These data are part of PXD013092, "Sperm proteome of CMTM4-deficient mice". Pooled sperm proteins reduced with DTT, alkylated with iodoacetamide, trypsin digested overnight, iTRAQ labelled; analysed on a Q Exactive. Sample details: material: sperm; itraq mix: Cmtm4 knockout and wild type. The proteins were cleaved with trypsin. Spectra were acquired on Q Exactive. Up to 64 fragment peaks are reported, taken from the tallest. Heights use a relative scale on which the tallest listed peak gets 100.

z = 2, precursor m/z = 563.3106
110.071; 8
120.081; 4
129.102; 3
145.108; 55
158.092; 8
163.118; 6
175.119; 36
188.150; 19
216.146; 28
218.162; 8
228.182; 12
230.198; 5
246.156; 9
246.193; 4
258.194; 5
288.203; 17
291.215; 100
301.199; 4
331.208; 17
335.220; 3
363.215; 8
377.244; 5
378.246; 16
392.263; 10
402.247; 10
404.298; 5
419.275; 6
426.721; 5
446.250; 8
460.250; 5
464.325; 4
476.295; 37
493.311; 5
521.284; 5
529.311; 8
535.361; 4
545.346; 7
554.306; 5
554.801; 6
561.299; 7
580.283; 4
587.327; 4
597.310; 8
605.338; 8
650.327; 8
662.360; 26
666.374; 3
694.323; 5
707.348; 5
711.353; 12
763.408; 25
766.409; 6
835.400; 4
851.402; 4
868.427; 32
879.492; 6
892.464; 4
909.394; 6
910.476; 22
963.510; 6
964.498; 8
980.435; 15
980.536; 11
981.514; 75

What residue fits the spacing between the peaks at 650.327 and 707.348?
Between the peaks lies a gap of 57.021, matching glycine (G), for which the residue mass is 57.021.

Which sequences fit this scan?
[+144.1021]-AFTGEGQK[+144.1021] - very high

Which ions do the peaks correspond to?
291.22  y1
419.28  y2
476.30  y3
605.34  y4
662.36  y5
763.41  y6
910.48  y7
216.15  b1
363.22  b2
521.28  b4
650.33  b5
707.35  b6
835.40  b7
402.25  y2-17
587.33  y4-18
892.46  y7-18
446.25  b3-18
188.15  a1
335.22  a2
554.31  parent-18^2
554.80  parent-17^2
120.08  immonium F
145.11  cleaved tag